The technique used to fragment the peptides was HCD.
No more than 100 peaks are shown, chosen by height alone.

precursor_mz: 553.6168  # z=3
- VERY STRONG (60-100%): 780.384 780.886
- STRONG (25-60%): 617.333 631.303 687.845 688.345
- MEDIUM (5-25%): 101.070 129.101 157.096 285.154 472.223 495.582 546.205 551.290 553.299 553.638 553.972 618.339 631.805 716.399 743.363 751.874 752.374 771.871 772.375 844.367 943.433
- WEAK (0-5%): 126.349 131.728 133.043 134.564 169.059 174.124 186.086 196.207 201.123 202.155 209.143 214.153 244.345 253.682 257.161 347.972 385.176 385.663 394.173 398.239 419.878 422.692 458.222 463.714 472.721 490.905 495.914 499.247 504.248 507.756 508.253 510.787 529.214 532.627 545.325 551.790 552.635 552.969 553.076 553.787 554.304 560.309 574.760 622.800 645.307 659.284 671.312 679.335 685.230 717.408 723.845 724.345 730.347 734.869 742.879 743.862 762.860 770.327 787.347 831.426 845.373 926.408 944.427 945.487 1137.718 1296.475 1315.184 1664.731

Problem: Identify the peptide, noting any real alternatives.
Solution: VGQIC(cam)RNDVGGQRSL
Confidence in the match: secure

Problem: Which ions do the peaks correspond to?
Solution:
y14^2+: 780.384
y14^2+ M+1: 780.886
y6: 617.333
y12^2+: 687.845
y11^2+: 631.303
y12^2+ M+1: 688.345
y13^2+: 751.874
y11^2+ M+1: 631.805
y14-17^2+: 771.871
b3: 285.154
y13^2+ M+1: 752.374
y7: 716.399
b8: 943.433
y6 M+1: 618.339
y14-17^2+ M+1: 772.375
b8^2+: 472.223
y13-17^2+: 743.363
b2: 157.096
imm Q: 101.070
a2: 129.101
y10^2+: 551.290
int C(cam)RND: 546.205
y5: 560.309
y7 M+1: 717.408
y13-17^2+ M+1: 743.862
int GQ: 186.086
b8^2+ M+1: 472.721
y12-17^2+: 679.335
y8: 831.426
a3: 257.161
b8-17: 926.408
y10^2+ M+1: 551.790
b4: 398.239
imm C(cam): 133.043
y2-18: 201.123

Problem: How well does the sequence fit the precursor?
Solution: Using the theoretical m/z of 553.6179, one obtains an error of -2.0 ppm.

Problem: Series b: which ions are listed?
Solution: b2, b3, b4 and b8.

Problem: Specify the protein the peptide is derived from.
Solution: Semaphorin-3B (SEMA3B, Q13214), residues 265 to 279.